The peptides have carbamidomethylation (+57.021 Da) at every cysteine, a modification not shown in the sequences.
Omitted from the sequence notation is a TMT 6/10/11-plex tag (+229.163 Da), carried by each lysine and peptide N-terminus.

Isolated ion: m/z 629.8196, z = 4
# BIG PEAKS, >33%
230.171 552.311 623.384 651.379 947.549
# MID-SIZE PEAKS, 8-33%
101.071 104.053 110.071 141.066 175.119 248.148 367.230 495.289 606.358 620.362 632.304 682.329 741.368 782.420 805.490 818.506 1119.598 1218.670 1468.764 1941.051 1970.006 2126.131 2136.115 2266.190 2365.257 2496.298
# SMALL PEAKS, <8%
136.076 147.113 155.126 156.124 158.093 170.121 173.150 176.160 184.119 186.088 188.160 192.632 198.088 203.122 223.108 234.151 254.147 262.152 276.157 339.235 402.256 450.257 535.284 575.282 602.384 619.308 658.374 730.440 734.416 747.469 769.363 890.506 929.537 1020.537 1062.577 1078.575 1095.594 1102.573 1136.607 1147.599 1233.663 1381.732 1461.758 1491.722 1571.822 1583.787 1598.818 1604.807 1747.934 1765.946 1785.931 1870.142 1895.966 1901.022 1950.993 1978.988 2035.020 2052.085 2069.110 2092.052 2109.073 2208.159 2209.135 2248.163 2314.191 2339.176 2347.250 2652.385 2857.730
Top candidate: GYLGPPHQGPPMHHVPGHESR
P(correct): 90%
Alternatives: nothing close
Elemental formula: C109[13C]4H167N34[15N]O29S
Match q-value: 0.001
Protein match: Cleavage stimulation factor subunit 2 (CSTF2, P33240)
Protein's organism: Homo sapiens
Fragment matches:
ion	m/z
y1+	175.119
y2+	262.152
y6+	682.329
b2+	450.257
b4+	620.362
b9+	1136.607
b10+	1233.663
b12+	1461.758
b13+	1598.818
y1-NH3+	158.093
Q immonium	101.071
M immonium	104.053
H immonium	110.071
Y immonium	136.076
whole tag	230.171

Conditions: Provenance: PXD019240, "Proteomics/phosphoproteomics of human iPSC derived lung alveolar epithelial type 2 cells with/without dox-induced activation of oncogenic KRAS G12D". Source species: Homo sapiens. Sample conditions: strain: iPSC line with NKX2-1 GFP and SFTPC tdTomato reporters; material: iPSC-derived alveolar epithelial type 2 cells; genotype: doxycycline-inducible KRAS G12D in AAVS1; extract: whole proteome; tmt mix: doxycycline vs vehicle. enzyme=trypsin. Mass spectrometer used: Q Exactive HF-X. Multiply charged fragments may be listed at their singly charged m/z, since the data were charge-deconvoluted.